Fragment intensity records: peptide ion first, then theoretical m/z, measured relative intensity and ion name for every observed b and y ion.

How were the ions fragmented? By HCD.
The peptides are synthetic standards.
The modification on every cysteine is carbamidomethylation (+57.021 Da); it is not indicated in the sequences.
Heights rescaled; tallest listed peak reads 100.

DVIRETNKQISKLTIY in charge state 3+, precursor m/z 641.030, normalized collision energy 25
182.081 | 100 y1
542.791 | 29 b9 2+
599.333 | 14 b10 2+
763.438 | 29 b13 2+
813.962 | 43 b14 2+
837.508 | 29 y7
870.504 | 43 b15 2+
956.516 | 29 b8

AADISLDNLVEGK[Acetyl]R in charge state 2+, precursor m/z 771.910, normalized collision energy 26
143.081 | 6 b2
175.119 | 12 y1
258.108 | 58 b3
345.224 | 3 y2
371.193 | 15 b4
402.246 | 30 y3
458.225 | 16 b5
531.289 | 45 y4
543.301 | 4 y9 2+
571.309 | 4 b6
586.817 | 4 y10 2+
630.357 | 42 y5
643.359 | 6 y11 2+
686.336 | 5 b7
743.441 | 17 y6
800.378 | 4 b8
857.484 | 28 y7
913.463 | 11 b9
972.511 | 70 y8
1012.531 | 4 b10
1085.595 | 43 y9
1141.573 | 2 b11
1172.627 | 100 y10
1285.711 | 5 y11
1368.701 | 1 b13
1400.738 | 4 y12

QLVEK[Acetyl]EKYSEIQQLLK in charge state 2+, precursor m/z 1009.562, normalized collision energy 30
147.113 | 31 y1
242.150 | 81 b2
260.197 | 54 y2
341.218 | 41 b3
373.281 | 46 y3
470.261 | 36 b4
501.340 | 30 y4
629.398 | 33 y5
638.825 | 15 b10 2+
640.366 | 16 b5
695.367 | 16 b11 2+
742.482 | 27 y6
759.396 | 32 b12 2+
769.409 | 22 b6
774.935 | 40 y12 2+
823.425 | 31 b13 2+
839.457 | 54 y13 2+
879.967 | 30 b14 2+
888.991 | 65 y14 2+
897.504 | 8 b7
945.533 | 23 y15 2+
958.557 | 69 y8
1060.567 | 21 b8
1121.620 | 100 y9
1147.599 | 6 b9
1249.715 | 64 y10
1276.642 | 20 b10
1378.758 | 65 y11
1389.726 | 25 b11
1517.785 | 18 b12
1548.863 | 20 y12
1677.906 | 31 y13

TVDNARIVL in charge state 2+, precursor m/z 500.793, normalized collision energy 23
132.102 | 7 y1
201.123 | 37 b2
231.170 | 5 y2
316.150 | 5 b3
329.169 | 2 b6 2+
385.711 | 11 b7 2+
435.246 | 13 b8 2+
450.269 | 2 y8 2+
500.355 | 3 y4
571.393 | 4 y5
657.331 | 4 b6
685.436 | 10 y6
770.416 | 21 b7
800.462 | 100 y7
869.484 | 10 b8
899.531 | 2 y8

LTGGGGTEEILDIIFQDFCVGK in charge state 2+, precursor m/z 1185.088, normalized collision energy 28
147.113 | 18 y1
204.134 | 45 y2
215.139 | 9 b2
303.203 | 36 y3
443.225 | 9 b6
463.233 | 36 y4
610.302 | 27 y5
673.315 | 9 b8
725.329 | 45 y6
802.358 | 36 b9
853.387 | 36 y7
915.442 | 27 b10
1000.456 | 100 y8
1049.512 | 27 y19 2+
1113.540 | 82 y9
1128.546 | 36 y21 2+
1143.553 | 36 b12
1226.624 | 45 y10
1256.637 | 18 b13
1341.651 | 64 y11
1454.735 | 55 y12
1567.819 | 27 y13
1696.861 | 9 y14

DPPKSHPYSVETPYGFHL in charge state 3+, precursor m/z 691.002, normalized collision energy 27
132.102 | 29 y1
213.087 | 31 b2
269.161 | 45 y2
310.140 | 9 b3
367.187 | 35 y6 2+
417.711 | 11 y7 2+
461.725 | 12 b8 2+
473.251 | 15 y4
554.775 | 11 b10 2+
619.296 | 25 b11 2+
636.314 | 18 y5
662.326 | 63 b6
669.820 | 22 b12 2+
705.340 | 34 y12 2+
733.367 | 100 y6
834.414 | 38 y7
929.960 | 71 y16 2+
963.457 | 29 y8
1062.526 | 12 y9
1149.557 | 32 y10

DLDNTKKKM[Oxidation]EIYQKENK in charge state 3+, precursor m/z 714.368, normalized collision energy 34
147.113 | 38 y1
229.118 | 97 b2
261.156 | 97 y2
344.145 | 33 b3
390.198 | 44 y3
405.211 | 16 y6 2+
518.293 | 46 y4
559.236 | 17 b5
610.303 | 20 b10 2+
646.352 | 21 y5
666.845 | 20 b11 2+
727.887 | 26 y11 2+
791.935 | 31 y12 2+
809.415 | 100 y6
876.453 | 17 b14 2+
899.480 | 27 y14 2+
922.499 | 27 y7
956.993 | 38 y15 2+
1051.542 | 17 y8